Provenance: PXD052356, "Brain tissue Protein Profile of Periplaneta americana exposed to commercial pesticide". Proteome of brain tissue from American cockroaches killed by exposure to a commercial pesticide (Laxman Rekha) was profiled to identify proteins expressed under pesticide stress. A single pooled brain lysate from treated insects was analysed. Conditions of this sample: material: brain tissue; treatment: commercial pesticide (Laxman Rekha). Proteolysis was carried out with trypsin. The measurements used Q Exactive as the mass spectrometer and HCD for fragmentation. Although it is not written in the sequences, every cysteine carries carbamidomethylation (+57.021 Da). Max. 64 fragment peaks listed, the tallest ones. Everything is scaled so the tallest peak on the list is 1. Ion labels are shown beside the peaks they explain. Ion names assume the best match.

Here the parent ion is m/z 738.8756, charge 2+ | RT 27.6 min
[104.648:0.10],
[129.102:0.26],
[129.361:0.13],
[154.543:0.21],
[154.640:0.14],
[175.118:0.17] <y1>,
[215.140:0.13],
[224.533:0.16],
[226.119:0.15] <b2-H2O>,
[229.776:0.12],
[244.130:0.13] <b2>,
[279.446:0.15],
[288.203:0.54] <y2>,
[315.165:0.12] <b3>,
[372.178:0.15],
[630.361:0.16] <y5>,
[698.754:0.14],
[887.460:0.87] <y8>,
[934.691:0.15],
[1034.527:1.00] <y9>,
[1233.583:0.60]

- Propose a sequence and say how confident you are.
  DKAQFGAELNDLR
ID confidence: very strong
Close rivals: none found